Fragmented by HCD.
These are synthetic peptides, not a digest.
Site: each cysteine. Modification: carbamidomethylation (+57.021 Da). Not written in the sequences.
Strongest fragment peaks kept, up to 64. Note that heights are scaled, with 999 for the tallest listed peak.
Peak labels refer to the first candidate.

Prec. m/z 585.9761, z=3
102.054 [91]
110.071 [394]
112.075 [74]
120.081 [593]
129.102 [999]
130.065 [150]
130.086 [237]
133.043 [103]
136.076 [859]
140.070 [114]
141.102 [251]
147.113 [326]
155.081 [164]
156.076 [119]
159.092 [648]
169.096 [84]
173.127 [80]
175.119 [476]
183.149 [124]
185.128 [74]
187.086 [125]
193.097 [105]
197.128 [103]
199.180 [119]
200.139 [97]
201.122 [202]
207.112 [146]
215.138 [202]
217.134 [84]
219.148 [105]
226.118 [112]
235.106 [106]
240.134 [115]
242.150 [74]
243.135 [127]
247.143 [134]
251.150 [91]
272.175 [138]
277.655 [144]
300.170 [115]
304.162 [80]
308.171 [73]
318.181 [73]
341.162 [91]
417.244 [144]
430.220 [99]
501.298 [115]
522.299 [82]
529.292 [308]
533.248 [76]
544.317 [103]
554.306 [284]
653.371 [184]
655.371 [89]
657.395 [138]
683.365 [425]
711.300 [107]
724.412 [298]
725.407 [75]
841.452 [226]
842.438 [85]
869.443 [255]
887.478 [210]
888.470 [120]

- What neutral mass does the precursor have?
  Take the m/z, subtract 1.00728, multiply what remains by 3, and you get 1754.906 Da.

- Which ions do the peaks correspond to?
  m/z 175.119: y1+ +R
m/z 304.162: y2+ +E
m/z 417.244: y3+ +I
m/z 554.306: y4+ +H
m/z 277.655: y4++
m/z 653.371: y5+ +V
m/z 724.412: y6+ +A
m/z 887.478: y7+ +Y
m/z 430.220: b3+ +RCL
m/z 529.292: b4+ +V
m/z 683.365: b6+ +PG
m/z 869.443: b7+ +W
m/z 318.181: y5-H2O++
m/z 501.298: a4+
m/z 655.371: a6+
m/z 841.452: a7+
m/z 155.081: internal PG
m/z 197.128: internal VP
m/z 207.112: internal YA-CO
m/z 215.138: internal IE-CO
m/z 235.106: internal YA
m/z 243.135: internal IE
m/z 251.150: internal HI
m/z 308.171: internal AVH
m/z 341.162: internal PGW
m/z 102.054: imm E
m/z 110.071: imm H
m/z 133.043: imm C(cam)
m/z 136.076: imm Y
m/z 159.092: imm W

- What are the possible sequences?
  RCLVPGWYAVHIER
Match confidence: very strong